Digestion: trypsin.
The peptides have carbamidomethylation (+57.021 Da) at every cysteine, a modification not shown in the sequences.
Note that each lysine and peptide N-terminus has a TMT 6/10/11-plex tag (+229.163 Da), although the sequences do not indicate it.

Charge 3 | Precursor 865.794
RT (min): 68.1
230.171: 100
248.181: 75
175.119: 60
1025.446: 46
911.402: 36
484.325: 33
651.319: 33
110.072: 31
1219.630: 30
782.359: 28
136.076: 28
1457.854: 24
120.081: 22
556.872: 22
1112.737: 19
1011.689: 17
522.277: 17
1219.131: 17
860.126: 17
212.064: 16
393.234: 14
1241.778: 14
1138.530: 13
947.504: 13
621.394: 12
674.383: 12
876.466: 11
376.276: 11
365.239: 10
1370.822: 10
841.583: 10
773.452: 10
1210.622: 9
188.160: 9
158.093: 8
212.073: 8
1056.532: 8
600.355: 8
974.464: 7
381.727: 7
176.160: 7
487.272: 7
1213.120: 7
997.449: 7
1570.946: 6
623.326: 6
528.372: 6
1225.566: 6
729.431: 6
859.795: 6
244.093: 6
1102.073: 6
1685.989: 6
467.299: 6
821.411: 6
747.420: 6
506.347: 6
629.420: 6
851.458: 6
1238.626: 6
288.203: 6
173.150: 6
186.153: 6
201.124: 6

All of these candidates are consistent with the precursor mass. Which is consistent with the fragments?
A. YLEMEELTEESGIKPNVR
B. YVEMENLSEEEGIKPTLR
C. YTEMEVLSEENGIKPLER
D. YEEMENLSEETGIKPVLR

D

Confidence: high
Marked peaks: 230.17 cleaved tag | 175.12 y1 | 1025.45 b6 | 911.40 b5 | 484.33 y4 | 651.32 b3 | 782.36 b4 | 136.08 immonium Y | 1457.85 y11 | 556.87 y8 2+ | 1112.74 y8 | 1011.69 y7 | 522.28 b2 | 860.13 parent-NH3 3+ | 393.23 b1 | 1241.78 y9 | 1138.53 b7 | 621.39 y9 2+ | 365.24 a1 | 1370.82 y10 | 841.58 y5 | 158.09 y1-NH3 | 1056.53 b14 2+ | 997.45 a6 | 1570.95 y12 | 623.33 a3 | 528.37 int(GIK) | 1225.57 b8 | 729.43 y11 2+ | 859.80 parent-H2O 3+ | 244.09 int(EN) | 1102.07 y17 2+ | 467.30 y4-NH3 | 506.35 y7 2+ | 629.42 int(TGIK) | 288.20 y2 | 201.12 int(LS)